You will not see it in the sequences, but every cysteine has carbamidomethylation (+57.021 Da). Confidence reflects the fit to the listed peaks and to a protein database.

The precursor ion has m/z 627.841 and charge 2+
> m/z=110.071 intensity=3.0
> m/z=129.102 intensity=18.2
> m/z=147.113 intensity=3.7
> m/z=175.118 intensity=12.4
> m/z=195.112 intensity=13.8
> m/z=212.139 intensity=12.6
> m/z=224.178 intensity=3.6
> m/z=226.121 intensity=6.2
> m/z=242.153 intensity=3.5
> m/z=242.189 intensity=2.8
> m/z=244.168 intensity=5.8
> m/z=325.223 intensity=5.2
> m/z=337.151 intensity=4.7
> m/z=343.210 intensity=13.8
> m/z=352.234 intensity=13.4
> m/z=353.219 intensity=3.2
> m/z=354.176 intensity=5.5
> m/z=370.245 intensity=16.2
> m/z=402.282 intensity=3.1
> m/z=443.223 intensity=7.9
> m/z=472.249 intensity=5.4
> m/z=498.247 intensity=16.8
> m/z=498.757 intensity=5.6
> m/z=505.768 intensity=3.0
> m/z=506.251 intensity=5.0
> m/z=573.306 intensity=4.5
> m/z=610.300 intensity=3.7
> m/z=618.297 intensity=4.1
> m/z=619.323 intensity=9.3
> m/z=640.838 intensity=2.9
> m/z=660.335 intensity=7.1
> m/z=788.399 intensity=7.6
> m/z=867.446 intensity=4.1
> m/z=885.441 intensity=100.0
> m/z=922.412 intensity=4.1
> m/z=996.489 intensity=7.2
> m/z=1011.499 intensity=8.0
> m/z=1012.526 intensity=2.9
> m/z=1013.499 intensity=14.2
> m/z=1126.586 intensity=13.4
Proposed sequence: KLQPQSTEPAR 99%
Modifications: none; Formula: C53H91N17O18
Fragment assignments: y1 = 175.118, y3 = 343.210, y4 = 472.249, y5 = 573.306, y6 = 660.335, y7 = 788.399, y8 = 885.441, y8^2 = 443.223, y9 = 1013.499, y10 = 1126.586, b2 = 242.189, b3 = 370.245, y8-H2O = 867.446, y9-NH3 = 996.489, y9-H2O^2 = 498.247, b2-H2O = 224.178, b3-H2O = 352.234, b3-NH3 = 353.219, precursor-NH3^2 = 619.323, QP internal = 226.121, QPQ internal = 354.176

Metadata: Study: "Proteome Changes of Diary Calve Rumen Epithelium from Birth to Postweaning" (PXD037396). The sample derives from Bos taurus. Digest: trypsin. MS instrument: Q Exactive HF | fragmentation: HCD.